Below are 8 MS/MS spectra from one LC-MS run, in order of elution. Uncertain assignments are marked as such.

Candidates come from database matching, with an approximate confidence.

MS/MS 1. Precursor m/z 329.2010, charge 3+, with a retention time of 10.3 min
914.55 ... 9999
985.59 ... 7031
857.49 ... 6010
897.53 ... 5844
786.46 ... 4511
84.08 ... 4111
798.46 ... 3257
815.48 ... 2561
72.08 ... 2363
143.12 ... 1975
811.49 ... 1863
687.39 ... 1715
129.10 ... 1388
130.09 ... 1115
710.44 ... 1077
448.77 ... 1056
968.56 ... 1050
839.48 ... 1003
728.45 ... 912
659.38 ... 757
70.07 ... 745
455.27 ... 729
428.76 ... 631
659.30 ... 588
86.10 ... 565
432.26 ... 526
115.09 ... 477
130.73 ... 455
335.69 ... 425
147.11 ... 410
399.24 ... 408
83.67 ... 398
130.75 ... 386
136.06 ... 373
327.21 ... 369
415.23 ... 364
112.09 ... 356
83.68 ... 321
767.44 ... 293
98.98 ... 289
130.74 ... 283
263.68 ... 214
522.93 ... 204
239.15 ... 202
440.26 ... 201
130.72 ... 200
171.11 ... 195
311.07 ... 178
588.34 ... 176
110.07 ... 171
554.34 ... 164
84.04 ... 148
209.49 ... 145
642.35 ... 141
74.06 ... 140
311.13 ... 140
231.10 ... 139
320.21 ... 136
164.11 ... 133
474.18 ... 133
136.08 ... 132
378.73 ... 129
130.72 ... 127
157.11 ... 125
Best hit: AVRAGVREK
Assignment confidence: very strong, 98%
Marked peaks:
914.55 ... 9999 [y(8)]
985.59 ... 7031 [prec]
857.49 ... 6010 [?]
897.53 ... 5844 [y(8)-NH3]
786.46 ... 4511 [?]
84.08 ... 4111 [immonium K-NH3]
798.46 ... 3257 [y(7)-NH3]
815.48 ... 2561 [y(7)]
72.08 ... 2363 [immonium V]
143.12 ... 1975 [a(2)]
811.49 ... 1863 [a(8)]
687.39 ... 1715 [?]
129.10 ... 1388 [y(1)-H2O]
130.09 ... 1115 [y(1)-NH3]
710.44 ... 1077 [b(7)]
448.77 ... 1056 [y(8)-H2O^2]
968.56 ... 1050 [?]
839.48 ... 1003 [b(8)]
728.45 ... 912 [?]
659.38 ... 757 [y(6)]
70.07 ... 745 [?]
455.27 ... 729 [b(5)]
428.76 ... 631 [?]
659.30 ... 588 [?]
86.10 ... 565 [?]
432.26 ... 526 [y(3)]
115.09 ... 477 [?]
130.73 ... 455 [?]
335.69 ... 425 [?]
147.11 ... 410 [y(1)]
399.24 ... 408 [y(7)-H2O^2]
83.67 ... 398 [?]
130.75 ... 386 [?]
136.06 ... 373 [?]
327.21 ... 369 [b(3)]
415.23 ... 364 [y(3)-NH3]
112.09 ... 356 [immonium R-NH3]
83.68 ... 321 [?]
767.44 ... 293 [?]
98.98 ... 289 [?]
130.74 ... 283 [?]
263.68 ... 214 [?]
522.93 ... 204 [?]
239.15 ... 202 [?]
440.26 ... 201 [?]
130.72 ... 200 [?]
171.11 ... 195 [b(2)]
311.07 ... 178 [?]
588.34 ... 176 [y(5)]
110.07 ... 171 [?]
554.34 ... 164 [b(6)]
84.04 ... 148 [immonium E-H2O]
209.49 ... 145 [?]
642.35 ... 141 [y(6)-NH3]
74.06 ... 140 [y(1)^2]
311.13 ... 140 [?]
231.10 ... 139 [?]
320.21 ... 136 [?]
164.11 ... 133 [b(3)^2]
474.18 ... 133 [?]
136.08 ... 132 [?]
378.73 ... 129 [?]
130.72 ... 127 [?]
157.11 ... 125 [?]

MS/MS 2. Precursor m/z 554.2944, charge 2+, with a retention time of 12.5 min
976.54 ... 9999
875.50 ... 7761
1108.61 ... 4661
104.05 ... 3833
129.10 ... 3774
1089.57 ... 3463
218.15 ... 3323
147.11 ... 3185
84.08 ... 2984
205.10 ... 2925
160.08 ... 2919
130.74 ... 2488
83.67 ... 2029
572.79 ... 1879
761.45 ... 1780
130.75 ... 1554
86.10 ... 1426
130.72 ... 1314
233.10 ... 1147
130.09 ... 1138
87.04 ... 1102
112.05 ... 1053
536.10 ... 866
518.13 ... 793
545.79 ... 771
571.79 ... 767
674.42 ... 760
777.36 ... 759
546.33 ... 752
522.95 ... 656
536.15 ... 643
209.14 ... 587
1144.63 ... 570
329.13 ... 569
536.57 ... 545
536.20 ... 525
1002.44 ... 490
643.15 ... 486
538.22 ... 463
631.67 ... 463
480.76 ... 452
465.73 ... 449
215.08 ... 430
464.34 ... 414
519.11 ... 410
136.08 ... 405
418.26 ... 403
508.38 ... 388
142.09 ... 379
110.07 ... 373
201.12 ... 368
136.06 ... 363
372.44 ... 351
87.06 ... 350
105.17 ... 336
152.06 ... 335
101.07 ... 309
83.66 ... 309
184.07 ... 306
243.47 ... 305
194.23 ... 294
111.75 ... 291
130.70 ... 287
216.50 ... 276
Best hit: MTNSKQSIAK
Assignment confidence: very strong, 99%
Marked peaks:
976.54 ... 9999 [y(9)]
875.50 ... 7761 [y(8)]
1108.61 ... 4661 [?]
104.05 ... 3833 [immonium M]
129.10 ... 3774 [y(1)-H2O]
1089.57 ... 3463 [?]
218.15 ... 3323 [y(2)]
147.11 ... 3185 [y(1)]
84.08 ... 2984 [immonium K-NH3]
205.10 ... 2925 [a(2)]
160.08 ... 2919 [?]
130.74 ... 2488 [?]
83.67 ... 2029 [?]
572.79 ... 1879 [?]
761.45 ... 1780 [y(7)]
130.75 ... 1554 [?]
86.10 ... 1426 [immonium L/I]
130.72 ... 1314 [?]
233.10 ... 1147 [b(2)]
130.09 ... 1138 [y(1)-NH3]
87.04 ... 1102 [?]
112.05 ... 1053 [?]
536.10 ... 866 [?]
518.13 ... 793 [?]
545.79 ... 771 [?]
571.79 ... 767 [?]
674.42 ... 760 [y(6)]
777.36 ... 759 [b(7)]
546.33 ... 752 [y(5)]
522.95 ... 656 [?]
536.15 ... 643 [?]
209.14 ... 587 [?]
1144.63 ... 570 [?]
329.13 ... 569 [b(3)-H2O]
536.57 ... 545 [?]
536.20 ... 525 [?]
1002.44 ... 490 [?]
643.15 ... 486 [?]
538.22 ... 463 [?]
631.67 ... 463 [?]
480.76 ... 452 [?]
465.73 ... 449 [?]
215.08 ... 430 [b(2)-H2O]
464.34 ... 414 [?]
519.11 ... 410 [?]
136.08 ... 405 [?]
418.26 ... 403 [y(4)]
508.38 ... 388 [?]
142.09 ... 379 [?]
110.07 ... 373 [?]
201.12 ... 368 [y(2)-NH3]
136.06 ... 363 [?]
372.44 ... 351 [?]
87.06 ... 350 [immonium N]
105.17 ... 336 [?]
152.06 ... 335 [?]
101.07 ... 309 [immonium Q]
83.66 ... 309 [?]
184.07 ... 306 [?]
243.47 ... 305 [?]
194.23 ... 294 [?]
111.75 ... 291 [?]
130.70 ... 287 [?]
216.50 ... 276 [?]

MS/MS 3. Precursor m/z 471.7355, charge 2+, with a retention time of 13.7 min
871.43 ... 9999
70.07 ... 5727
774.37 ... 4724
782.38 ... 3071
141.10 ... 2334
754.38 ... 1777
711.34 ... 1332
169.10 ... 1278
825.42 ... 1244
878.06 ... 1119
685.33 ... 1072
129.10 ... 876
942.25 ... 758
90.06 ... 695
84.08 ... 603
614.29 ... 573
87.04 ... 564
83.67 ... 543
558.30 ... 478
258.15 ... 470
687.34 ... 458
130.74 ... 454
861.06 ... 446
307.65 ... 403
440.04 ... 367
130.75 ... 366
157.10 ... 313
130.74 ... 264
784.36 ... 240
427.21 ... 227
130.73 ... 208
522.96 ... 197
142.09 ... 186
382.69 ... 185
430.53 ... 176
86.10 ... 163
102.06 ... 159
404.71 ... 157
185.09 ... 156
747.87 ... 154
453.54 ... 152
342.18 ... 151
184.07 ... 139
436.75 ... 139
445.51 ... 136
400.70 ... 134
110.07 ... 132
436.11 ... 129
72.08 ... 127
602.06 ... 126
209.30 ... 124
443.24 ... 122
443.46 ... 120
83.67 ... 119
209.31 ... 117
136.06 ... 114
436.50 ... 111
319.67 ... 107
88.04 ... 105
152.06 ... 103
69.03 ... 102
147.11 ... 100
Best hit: APSERSGPAA
Assignment confidence: very strong, 98%
Marked peaks:
871.43 ... 9999 [y(9)]
70.07 ... 5727 [immonium P]
774.37 ... 4724 [y(8)]
782.38 ... 3071 [b(8)]
141.10 ... 2334 [a(2)]
754.38 ... 1777 [a(8)]
711.34 ... 1332 [?]
169.10 ... 1278 [b(2)]
825.42 ... 1244 [?]
878.06 ... 1119 [?]
685.33 ... 1072 [b(7)]
129.10 ... 876 [?]
942.25 ... 758 [?]
90.06 ... 695 [y(1)]
84.08 ... 603 [?]
614.29 ... 573 [int PSERSG]
87.04 ... 564 [?]
83.67 ... 543 [?]
558.30 ... 478 [y(6)]
258.15 ... 470 [y(3)]
687.34 ... 458 [y(7)]
130.74 ... 454 [?]
861.06 ... 446 [?]
307.65 ... 403 [?]
440.04 ... 367 [?]
130.75 ... 366 [?]
157.10 ... 313 [int PS-CO]
130.74 ... 264 [?]
784.36 ... 240 [?]
427.21 ... 227 [b(9)^2]
130.73 ... 208 [?]
522.96 ... 197 [?]
142.09 ... 186 [?]
382.69 ... 185 [b(8)-H2O^2]
430.53 ... 176 [?]
86.10 ... 163 [?]
102.06 ... 159 [immonium E]
404.71 ... 157 [?]
185.09 ... 156 [int PS]
747.87 ... 154 [?]
453.54 ... 152 [?]
342.18 ... 151 [?]
184.07 ... 139 [?]
436.75 ... 139 [?]
445.51 ... 136 [?]
400.70 ... 134 [?]
110.07 ... 132 [?]
436.11 ... 129 [?]
72.08 ... 127 [?]
602.06 ... 126 [?]
209.30 ... 124 [?]
443.24 ... 122 [?]
443.46 ... 120 [?]
83.67 ... 119 [?]
209.31 ... 117 [?]
136.06 ... 114 [?]
436.50 ... 111 [?]
319.67 ... 107 [?]
88.04 ... 105 [?]
152.06 ... 103 [?]
69.03 ... 102 [?]
147.11 ... 100 [?]

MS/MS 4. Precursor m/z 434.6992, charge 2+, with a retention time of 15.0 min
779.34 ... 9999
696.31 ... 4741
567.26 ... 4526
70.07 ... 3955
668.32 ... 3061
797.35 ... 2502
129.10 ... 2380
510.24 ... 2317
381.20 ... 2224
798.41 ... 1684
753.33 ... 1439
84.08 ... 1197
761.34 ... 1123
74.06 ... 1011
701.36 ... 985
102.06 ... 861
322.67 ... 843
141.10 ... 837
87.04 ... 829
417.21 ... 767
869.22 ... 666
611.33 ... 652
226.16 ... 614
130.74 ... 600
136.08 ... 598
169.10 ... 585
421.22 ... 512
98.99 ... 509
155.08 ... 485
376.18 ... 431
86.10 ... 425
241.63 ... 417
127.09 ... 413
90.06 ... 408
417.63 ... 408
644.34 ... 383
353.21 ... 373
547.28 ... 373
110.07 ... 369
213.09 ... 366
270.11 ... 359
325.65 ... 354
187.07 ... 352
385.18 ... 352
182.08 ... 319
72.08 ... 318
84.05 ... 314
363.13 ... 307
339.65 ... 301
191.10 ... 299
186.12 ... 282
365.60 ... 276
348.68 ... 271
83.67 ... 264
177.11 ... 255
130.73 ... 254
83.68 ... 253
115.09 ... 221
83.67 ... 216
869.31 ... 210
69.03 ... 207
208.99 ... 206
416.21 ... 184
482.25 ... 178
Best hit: unidentified

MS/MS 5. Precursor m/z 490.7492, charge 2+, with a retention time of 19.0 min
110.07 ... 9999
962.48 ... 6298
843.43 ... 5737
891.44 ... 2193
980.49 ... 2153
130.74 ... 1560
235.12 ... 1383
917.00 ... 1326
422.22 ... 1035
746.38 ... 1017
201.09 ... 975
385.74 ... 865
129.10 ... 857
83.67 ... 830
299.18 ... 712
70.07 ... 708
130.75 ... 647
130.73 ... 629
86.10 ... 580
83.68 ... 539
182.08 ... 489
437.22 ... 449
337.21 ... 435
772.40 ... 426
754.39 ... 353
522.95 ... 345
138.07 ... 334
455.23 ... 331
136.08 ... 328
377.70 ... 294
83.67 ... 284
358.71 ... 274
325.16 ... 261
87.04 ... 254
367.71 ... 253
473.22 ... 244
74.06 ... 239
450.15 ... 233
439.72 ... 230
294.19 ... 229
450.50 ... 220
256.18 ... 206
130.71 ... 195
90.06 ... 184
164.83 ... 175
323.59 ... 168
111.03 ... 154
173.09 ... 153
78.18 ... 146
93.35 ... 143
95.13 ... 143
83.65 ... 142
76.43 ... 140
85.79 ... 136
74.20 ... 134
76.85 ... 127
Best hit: HPGRNSIEA
Assignment confidence: moderate, 70%
Could also be: something unlisted (very weak, 30%)
Marked peaks:
110.07 ... 9999 [immonium H]
962.48 ... 6298 [?]
843.43 ... 5737 [y(8)]
891.44 ... 2193 [b(8)]
980.49 ... 2153 [prec]
130.74 ... 1560 [?]
235.12 ... 1383 [b(2)]
917.00 ... 1326 [?]
422.22 ... 1035 [y(8)^2]
746.38 ... 1017 [y(7)]
201.09 ... 975 [y(2)-H2O]
385.74 ... 865 [?]
129.10 ... 857 [?]
83.67 ... 830 [?]
299.18 ... 712 [?]
70.07 ... 708 [immonium P]
130.75 ... 647 [?]
130.73 ... 629 [?]
86.10 ... 580 [immonium L/I]
83.68 ... 539 [?]
182.08 ... 489 [?]
437.22 ... 449 [b(8)-H2O^2]
337.21 ... 435 [?]
772.40 ... 426 [?]
754.39 ... 353 [?]
522.95 ... 345 [?]
138.07 ... 334 [?]
455.23 ... 331 [?]
136.08 ... 328 [?]
377.70 ... 294 [?]
83.67 ... 284 [?]
358.71 ... 274 [?]
325.16 ... 261 [b(6)^2]
87.04 ... 254 [?]
367.71 ... 253 [?]
473.22 ... 244 [?]
74.06 ... 239 [?]
450.15 ... 233 [?]
439.72 ... 230 [?]
294.19 ... 229 [?]
450.50 ... 220 [?]
256.18 ... 206 [?]
130.71 ... 195 [?]
90.06 ... 184 [y(1)]
164.83 ... 175 [?]
323.59 ... 168 [?]
111.03 ... 154 [?]
173.09 ... 153 [?]
78.18 ... 146 [?]
93.35 ... 143 [?]
95.13 ... 143 [?]
83.65 ... 142 [?]
76.43 ... 140 [?]
85.79 ... 136 [?]
74.20 ... 134 [?]
76.85 ... 127 [?]

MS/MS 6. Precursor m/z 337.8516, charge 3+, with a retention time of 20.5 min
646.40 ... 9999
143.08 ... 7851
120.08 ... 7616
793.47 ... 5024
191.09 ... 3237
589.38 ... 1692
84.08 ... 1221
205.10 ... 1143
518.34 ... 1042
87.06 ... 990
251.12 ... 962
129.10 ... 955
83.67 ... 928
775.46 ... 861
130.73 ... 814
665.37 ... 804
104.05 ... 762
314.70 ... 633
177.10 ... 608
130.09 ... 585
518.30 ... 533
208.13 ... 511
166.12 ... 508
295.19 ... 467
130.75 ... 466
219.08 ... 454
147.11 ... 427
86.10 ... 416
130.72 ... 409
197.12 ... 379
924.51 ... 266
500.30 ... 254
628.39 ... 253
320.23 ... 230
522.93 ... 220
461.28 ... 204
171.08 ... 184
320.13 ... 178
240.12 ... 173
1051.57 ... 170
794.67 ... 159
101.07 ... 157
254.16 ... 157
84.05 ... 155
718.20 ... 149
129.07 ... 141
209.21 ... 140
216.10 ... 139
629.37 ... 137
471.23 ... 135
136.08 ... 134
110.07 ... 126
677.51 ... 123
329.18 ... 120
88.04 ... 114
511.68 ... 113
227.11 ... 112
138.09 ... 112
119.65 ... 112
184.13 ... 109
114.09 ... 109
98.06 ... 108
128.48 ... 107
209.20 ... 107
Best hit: SMFGASRKK
Assignment confidence: very strong, 99%
Marked peaks:
646.40 ... 9999 [y(6)]
143.08 ... 7851 [?]
120.08 ... 7616 [immonium F]
793.47 ... 5024 [y(7)]
191.09 ... 3237 [a(2)]
589.38 ... 1692 [y(5)]
84.08 ... 1221 [immonium K-NH3]
205.10 ... 1143 [int FG]
518.34 ... 1042 [y(4)]
87.06 ... 990 [?]
251.12 ... 962 [?]
129.10 ... 955 [y(1)-H2O]
83.67 ... 928 [?]
775.46 ... 861 [y(7)-H2O]
130.73 ... 814 [?]
665.37 ... 804 [?]
104.05 ... 762 [immonium M]
314.70 ... 633 [y(6)-H2O^2]
177.10 ... 608 [int FG-CO]
130.09 ... 585 [y(1)-NH3]
518.30 ... 533 [?]
208.13 ... 511 [?]
166.12 ... 508 [?]
295.19 ... 467 [y(5)^2]
130.75 ... 466 [?]
219.08 ... 454 [b(2)]
147.11 ... 427 [y(1)]
86.10 ... 416 [?]
130.72 ... 409 [?]
197.12 ... 379 [?]
924.51 ... 266 [y(8)]
500.30 ... 254 [?]
628.39 ... 253 [y(6)-H2O]
320.23 ... 230 [?]
522.93 ... 220 [?]
461.28 ... 204 [?]
171.08 ... 184 [?]
320.13 ... 178 [?]
240.12 ... 173 [?]
1051.57 ... 170 [?]
794.67 ... 159 [?]
101.07 ... 157 [int GA-CO]
254.16 ... 157 [?]
84.05 ... 155 [?]
718.20 ... 149 [?]
129.07 ... 141 [int GA]
209.21 ... 140 [?]
216.10 ... 139 [int GAS]
629.37 ... 137 [y(6)-NH3]
471.23 ... 135 [?]
136.08 ... 134 [?]
110.07 ... 126 [?]
677.51 ... 123 [?]
329.18 ... 120 [?]
88.04 ... 114 [?]
511.68 ... 113 [?]
227.11 ... 112 [?]
138.09 ... 112 [?]
119.65 ... 112 [?]
184.13 ... 109 [?]
114.09 ... 109 [?]
98.06 ... 108 [?]
128.48 ... 107 [?]
209.20 ... 107 [?]

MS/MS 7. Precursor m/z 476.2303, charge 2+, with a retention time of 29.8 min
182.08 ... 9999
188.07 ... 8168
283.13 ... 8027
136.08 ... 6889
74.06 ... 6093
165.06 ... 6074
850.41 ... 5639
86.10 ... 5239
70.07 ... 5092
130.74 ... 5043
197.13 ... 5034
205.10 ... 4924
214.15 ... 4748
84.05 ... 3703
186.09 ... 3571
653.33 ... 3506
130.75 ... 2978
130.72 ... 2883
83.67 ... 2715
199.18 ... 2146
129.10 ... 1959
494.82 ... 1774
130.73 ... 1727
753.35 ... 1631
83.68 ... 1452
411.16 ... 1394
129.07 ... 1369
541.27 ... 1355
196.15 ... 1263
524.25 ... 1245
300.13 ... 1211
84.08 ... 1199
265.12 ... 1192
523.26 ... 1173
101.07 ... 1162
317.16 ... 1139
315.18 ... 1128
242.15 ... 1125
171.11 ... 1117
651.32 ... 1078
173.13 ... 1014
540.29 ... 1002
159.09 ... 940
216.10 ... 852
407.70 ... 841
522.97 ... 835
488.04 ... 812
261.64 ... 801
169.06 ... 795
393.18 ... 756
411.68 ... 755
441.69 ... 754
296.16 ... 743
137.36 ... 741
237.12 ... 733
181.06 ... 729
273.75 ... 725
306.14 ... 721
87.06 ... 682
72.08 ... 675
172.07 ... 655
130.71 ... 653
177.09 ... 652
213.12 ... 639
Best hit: QIAGNGQTY
Assignment confidence: strong, 90%
Marked peaks:
182.08 ... 9999 [y(1)]
188.07 ... 8168 [?]
283.13 ... 8027 [y(2)]
136.08 ... 6889 [immonium Y]
74.06 ... 6093 [immonium T]
165.06 ... 6074 [?]
850.41 ... 5639 [?]
86.10 ... 5239 [immonium L/I]
70.07 ... 5092 [?]
130.74 ... 5043 [?]
197.13 ... 5034 [?]
205.10 ... 4924 [?]
214.15 ... 4748 [a(2)]
84.05 ... 3703 [immonium Q-NH3]
186.09 ... 3571 [?]
653.33 ... 3506 [?]
130.75 ... 2978 [?]
130.72 ... 2883 [?]
83.67 ... 2715 [?]
199.18 ... 2146 [?]
129.10 ... 1959 [?]
494.82 ... 1774 [?]
130.73 ... 1727 [?]
753.35 ... 1631 [b(8)-NH3]
83.68 ... 1452 [?]
411.16 ... 1394 [?]
129.07 ... 1369 [?]
541.27 ... 1355 [b(6)]
196.15 ... 1263 [?]
524.25 ... 1245 [b(6)-NH3]
300.13 ... 1211 [int NGQ]
84.08 ... 1199 [?]
265.12 ... 1192 [y(2)-H2O]
523.26 ... 1173 [b(6)-H2O]
101.07 ... 1162 [a(1)]
317.16 ... 1139 [?]
315.18 ... 1128 [?]
242.15 ... 1125 [b(2)]
171.11 ... 1117 [?]
651.32 ... 1078 [b(7)-H2O]
173.13 ... 1014 [?]
540.29 ... 1002 [?]
159.09 ... 940 [?]
216.10 ... 852 [?]
407.70 ... 841 [?]
522.97 ... 835 [?]
488.04 ... 812 [?]
261.64 ... 801 [?]
169.06 ... 795 [?]
393.18 ... 756 [y(3)-H2O]
411.68 ... 755 [?]
441.69 ... 754 [?]
296.16 ... 743 [b(3)-NH3]
137.36 ... 741 [?]
237.12 ... 733 [?]
181.06 ... 729 [?]
273.75 ... 725 [?]
306.14 ... 721 [?]
87.06 ... 682 [immonium N]
72.08 ... 675 [?]
172.07 ... 655 [?]
130.71 ... 653 [?]
177.09 ... 652 [?]
213.12 ... 639 [?]

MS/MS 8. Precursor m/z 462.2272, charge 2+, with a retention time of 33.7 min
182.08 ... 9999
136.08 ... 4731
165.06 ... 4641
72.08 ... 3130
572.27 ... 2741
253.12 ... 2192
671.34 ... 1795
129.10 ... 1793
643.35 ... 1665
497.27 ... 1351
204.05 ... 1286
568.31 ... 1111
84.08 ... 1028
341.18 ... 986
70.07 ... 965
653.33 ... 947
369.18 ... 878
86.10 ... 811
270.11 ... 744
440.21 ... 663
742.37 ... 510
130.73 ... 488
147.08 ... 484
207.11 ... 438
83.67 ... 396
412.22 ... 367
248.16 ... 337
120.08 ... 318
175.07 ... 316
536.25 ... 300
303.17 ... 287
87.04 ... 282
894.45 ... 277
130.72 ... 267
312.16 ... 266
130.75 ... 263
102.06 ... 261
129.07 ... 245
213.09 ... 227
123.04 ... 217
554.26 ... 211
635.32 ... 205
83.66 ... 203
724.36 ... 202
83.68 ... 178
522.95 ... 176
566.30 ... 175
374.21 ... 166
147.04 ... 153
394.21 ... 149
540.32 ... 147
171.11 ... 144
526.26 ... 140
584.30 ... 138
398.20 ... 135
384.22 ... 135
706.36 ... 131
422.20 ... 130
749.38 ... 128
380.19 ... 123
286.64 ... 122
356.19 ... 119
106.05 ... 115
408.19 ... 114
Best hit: SSKGPDVAY
Assignment confidence: moderate, 80%
Could also be: something unlisted (very weak, 20%)
Marked peaks:
182.08 ... 9999 [y(1)]
136.08 ... 4731 [immonium Y]
165.06 ... 4641 [?]
72.08 ... 3130 [immonium V]
572.27 ... 2741 [b(6)]
253.12 ... 2192 [y(2)]
671.34 ... 1795 [b(7)]
129.10 ... 1793 [?]
643.35 ... 1665 [a(7)]
497.27 ... 1351 [?]
204.05 ... 1286 [?]
568.31 ... 1111 [?]
84.08 ... 1028 [immonium K-NH3]
341.18 ... 986 [?]
70.07 ... 965 [immonium P]
653.33 ... 947 [b(7)-H2O]
369.18 ... 878 [int GPDV]
86.10 ... 811 [?]
270.11 ... 744 [int GPD]
440.21 ... 663 [b(5)-NH3]
742.37 ... 510 [b(8)]
130.73 ... 488 [?]
147.08 ... 484 [a(2)]
207.11 ... 438 [?]
83.67 ... 396 [?]
412.22 ... 367 [?]
248.16 ... 337 [?]
120.08 ... 318 [?]
175.07 ... 316 [b(2)]
536.25 ... 300 [?]
303.17 ... 287 [b(3)]
87.04 ... 282 [?]
894.45 ... 277 [?]
130.72 ... 267 [?]
312.16 ... 266 [int PDV]
130.75 ... 263 [?]
102.06 ... 261 [?]
129.07 ... 245 [?]
213.09 ... 227 [int PD]
123.04 ... 217 [?]
554.26 ... 211 [b(6)-H2O]
635.32 ... 205 [?]
83.66 ... 203 [?]
724.36 ... 202 [b(8)-H2O]
83.68 ... 178 [?]
522.95 ... 176 [?]
566.30 ... 175 [?]
374.21 ... 166 [?]
147.04 ... 153 [?]
394.21 ... 149 [?]
540.32 ... 147 [?]
171.11 ... 144 [int VA]
526.26 ... 140 [?]
584.30 ... 138 [?]
398.20 ... 135 [int KGPD]
384.22 ... 135 [?]
706.36 ... 131 [?]
422.20 ... 130 [?]
749.38 ... 128 [y(7)]
380.19 ... 123 [?]
286.64 ... 122 [b(6)^2]
356.19 ... 119 [?]
106.05 ... 115 [?]
408.19 ... 114 [?]

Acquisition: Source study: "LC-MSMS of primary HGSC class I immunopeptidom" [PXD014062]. The sample was prepared from Homo sapiens. Sample conditions: material: ovarian tumor tissue; clinical group: high-grade serous ovarian carcinoma; extract: MHC class I immunoprecipitated peptides (W6/32). Prep note: protease digestion skipped. Analysis was carried out on Q Exactive HF.